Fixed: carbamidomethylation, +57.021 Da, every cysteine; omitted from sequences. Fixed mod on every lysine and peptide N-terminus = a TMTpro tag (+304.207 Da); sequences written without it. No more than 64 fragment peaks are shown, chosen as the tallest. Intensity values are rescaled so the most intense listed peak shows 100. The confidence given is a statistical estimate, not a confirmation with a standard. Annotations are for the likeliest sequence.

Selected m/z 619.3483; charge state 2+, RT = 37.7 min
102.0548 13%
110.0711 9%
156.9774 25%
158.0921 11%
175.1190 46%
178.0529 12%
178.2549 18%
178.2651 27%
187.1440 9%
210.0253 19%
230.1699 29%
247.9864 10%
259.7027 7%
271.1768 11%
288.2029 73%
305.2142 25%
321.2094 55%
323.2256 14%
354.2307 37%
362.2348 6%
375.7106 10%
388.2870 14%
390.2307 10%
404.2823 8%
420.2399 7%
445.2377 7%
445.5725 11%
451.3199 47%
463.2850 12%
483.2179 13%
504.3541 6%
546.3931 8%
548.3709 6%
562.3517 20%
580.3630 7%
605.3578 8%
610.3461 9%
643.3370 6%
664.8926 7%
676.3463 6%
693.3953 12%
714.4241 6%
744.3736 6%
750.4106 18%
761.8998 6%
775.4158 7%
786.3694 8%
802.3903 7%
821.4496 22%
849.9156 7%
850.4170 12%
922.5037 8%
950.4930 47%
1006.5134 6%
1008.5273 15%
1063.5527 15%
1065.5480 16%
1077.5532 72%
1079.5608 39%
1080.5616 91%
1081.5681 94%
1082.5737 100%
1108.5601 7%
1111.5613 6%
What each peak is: 175.1190 (y1), 288.2029 (y2), 676.3463 (y6), 775.4158 (y7), 362.2348 (b1), 463.2850 (b2), 562.3517 (b3), 693.3953 (b4), 750.4106 (b5), 821.4496 (b6), 950.4930 (b7), 158.0921 (y1-NH3), 271.1768 (y2-NH3), 922.5037 (a7), 610.3461 (precursor-H2O^2), 102.0548 (imm. E), 305.2142 (intact tag)
Putative IDs:
- GTVMGAELR - confident, 98%
Molecular formula: C46[13C]7H93N13[15N]2O16S; Calculated mass: 1236.6821 Da; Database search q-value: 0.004; Measured neutral mass: 1236.682 Da; Cleavage: one end was not made by the enzyme; Order taken from the database: none

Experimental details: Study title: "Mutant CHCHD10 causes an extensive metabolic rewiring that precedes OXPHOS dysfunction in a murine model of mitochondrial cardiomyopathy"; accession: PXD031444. Taxon: Mus musculus. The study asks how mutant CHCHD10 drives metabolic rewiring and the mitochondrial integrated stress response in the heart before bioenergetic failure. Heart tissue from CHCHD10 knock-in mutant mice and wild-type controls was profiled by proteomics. The sample: material: heart. The protease used was trypsin. Instrument used: Orbitrap Fusion Lumos. Fragmentation used: HCD.